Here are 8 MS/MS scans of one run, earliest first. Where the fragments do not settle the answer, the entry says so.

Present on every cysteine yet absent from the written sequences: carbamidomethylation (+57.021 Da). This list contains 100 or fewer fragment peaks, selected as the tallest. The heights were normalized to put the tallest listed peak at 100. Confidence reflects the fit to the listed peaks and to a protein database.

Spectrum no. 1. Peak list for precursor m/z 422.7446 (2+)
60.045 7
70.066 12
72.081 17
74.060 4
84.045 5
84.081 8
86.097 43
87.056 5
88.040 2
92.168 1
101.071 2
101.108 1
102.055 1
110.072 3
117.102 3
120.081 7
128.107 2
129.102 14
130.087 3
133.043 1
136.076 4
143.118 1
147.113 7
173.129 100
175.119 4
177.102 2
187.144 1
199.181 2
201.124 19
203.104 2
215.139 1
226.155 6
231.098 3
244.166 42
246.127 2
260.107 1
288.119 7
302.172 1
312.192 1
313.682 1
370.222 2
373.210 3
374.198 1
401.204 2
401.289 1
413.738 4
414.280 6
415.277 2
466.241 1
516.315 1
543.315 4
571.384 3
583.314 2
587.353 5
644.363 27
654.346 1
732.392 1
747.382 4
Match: no reliable match

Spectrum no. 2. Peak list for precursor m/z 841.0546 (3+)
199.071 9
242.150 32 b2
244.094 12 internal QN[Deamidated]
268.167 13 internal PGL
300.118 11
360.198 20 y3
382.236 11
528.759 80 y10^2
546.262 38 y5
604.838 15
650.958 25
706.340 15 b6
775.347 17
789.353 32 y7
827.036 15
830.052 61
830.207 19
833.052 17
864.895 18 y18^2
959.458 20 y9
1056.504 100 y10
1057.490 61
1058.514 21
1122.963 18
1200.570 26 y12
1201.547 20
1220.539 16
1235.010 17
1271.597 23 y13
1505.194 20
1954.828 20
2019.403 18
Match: LQSTEFSPSGSEAGSPGLQN[Deamidated]GEGQR [85%] or other [15%]

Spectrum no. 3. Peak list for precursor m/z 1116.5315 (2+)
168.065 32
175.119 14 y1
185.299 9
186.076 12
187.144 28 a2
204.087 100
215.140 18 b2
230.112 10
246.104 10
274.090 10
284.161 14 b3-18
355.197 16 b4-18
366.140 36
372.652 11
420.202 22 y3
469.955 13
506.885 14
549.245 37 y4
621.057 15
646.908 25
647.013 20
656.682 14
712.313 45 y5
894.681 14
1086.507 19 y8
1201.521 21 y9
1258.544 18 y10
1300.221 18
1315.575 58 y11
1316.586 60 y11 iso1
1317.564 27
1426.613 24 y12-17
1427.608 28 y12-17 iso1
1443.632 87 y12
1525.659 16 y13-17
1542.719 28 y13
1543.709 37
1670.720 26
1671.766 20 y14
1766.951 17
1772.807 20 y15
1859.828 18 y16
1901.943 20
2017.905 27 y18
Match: TISASTQ[Deamidated]VQGGDFNLYENMR [95%]

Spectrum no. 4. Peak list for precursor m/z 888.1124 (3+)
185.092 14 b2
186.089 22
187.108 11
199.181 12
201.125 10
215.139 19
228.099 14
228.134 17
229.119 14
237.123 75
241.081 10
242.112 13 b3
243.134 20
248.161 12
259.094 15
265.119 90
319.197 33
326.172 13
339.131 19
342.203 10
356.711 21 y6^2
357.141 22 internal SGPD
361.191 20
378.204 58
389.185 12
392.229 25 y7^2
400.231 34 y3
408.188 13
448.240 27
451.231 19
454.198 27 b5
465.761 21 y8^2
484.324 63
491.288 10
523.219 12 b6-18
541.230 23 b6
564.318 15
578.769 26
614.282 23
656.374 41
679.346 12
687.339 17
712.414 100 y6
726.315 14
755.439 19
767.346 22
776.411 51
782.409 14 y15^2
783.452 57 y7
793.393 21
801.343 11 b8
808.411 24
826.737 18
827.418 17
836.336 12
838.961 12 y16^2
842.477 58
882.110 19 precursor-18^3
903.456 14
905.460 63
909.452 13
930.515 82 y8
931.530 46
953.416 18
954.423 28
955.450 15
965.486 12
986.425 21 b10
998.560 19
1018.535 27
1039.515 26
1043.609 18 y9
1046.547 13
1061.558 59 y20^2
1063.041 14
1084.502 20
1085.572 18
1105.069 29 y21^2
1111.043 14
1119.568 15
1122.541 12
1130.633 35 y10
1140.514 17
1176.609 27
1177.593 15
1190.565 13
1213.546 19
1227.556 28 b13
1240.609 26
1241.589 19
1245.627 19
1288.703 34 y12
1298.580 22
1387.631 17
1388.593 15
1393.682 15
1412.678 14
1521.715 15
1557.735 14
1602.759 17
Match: PSGPDSPYANLGAFSASLFAPSKPQR [99%]

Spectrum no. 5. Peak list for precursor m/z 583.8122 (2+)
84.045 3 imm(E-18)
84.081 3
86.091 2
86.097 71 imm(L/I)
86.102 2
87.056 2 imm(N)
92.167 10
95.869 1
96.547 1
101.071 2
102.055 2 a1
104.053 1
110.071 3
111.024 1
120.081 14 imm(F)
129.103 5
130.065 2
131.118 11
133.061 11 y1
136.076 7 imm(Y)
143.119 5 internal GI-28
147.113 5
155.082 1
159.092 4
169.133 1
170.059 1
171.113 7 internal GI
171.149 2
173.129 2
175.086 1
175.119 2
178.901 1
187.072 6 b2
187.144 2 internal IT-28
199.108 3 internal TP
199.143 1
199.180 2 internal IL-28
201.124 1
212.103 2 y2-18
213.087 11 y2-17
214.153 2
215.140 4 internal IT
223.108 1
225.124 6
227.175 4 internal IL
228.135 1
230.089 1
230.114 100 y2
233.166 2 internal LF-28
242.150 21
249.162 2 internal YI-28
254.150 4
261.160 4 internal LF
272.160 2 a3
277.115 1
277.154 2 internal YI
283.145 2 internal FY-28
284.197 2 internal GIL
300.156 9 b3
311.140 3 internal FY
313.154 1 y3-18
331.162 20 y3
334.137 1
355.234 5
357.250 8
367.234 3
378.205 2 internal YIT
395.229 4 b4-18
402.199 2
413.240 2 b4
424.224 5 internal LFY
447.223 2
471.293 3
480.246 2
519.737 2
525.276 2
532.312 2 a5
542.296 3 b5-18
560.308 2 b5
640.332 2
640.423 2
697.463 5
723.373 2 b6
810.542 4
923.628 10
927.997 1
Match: EGILFYITPN [99%]

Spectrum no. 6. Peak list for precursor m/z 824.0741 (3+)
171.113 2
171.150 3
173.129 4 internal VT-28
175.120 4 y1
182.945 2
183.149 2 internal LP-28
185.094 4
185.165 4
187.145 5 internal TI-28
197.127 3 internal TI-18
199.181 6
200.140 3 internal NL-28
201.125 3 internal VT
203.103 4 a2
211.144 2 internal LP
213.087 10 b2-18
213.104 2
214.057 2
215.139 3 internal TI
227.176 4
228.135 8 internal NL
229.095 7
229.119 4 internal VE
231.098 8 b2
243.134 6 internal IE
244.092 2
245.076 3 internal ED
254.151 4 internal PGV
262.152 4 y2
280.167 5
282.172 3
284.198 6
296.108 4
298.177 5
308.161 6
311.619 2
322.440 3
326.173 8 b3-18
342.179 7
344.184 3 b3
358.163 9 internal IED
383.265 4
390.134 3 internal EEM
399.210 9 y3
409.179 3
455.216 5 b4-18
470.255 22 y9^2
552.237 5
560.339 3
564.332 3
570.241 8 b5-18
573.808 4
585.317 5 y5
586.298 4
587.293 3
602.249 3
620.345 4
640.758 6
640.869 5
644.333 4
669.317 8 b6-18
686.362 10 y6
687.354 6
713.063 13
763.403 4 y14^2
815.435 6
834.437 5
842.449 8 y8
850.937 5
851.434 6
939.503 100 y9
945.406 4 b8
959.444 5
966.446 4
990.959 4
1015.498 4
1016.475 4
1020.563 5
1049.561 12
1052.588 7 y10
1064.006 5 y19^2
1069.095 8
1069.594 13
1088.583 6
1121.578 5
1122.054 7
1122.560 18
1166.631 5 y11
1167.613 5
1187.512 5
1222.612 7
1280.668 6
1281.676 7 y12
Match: ETIEDVEEMLN[Deamidated]NLPGVTSVHSR [45%] or ETIEDVEEMLNN[Deamidated]LPGVTSVHSR [35%] or ETIEDVEEMLNNLPGVTSVHSR via the M+1 peak [15%]

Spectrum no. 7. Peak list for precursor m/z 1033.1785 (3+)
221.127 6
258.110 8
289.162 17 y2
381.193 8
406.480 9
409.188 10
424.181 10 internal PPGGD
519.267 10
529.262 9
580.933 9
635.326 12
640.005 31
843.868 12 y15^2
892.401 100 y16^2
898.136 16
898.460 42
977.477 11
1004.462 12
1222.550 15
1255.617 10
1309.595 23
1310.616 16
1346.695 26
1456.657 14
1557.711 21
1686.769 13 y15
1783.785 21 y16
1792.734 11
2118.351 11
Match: LLTATDSIQLWAPPGGDILEEEEDVDNR via the M+1 peak [35%] or other [65%]

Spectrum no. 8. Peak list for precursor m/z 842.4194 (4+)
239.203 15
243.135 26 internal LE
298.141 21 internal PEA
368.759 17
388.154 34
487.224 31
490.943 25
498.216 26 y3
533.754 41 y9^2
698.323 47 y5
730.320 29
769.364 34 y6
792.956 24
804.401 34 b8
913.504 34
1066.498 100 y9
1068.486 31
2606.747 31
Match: EAAYQAGLASPENSEQLIIALEPEAASIYCR via the M+2 peak [45%] or EAAYQAGLASPEN[Deamidated]SEQLIIALEPEAASIYCR via the M+1 peak [10%] or other [45%]
The 1 Da shift has two readings: isotope or deamidation.

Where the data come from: The sample was obtained from Mus musculus. Experimental condition: material: brain tryptic digest; dose: 100 ng peptide injected. Peptides were generated by digestion with trypsin. MS instrument: Q Exactive | fragmentation: HCD.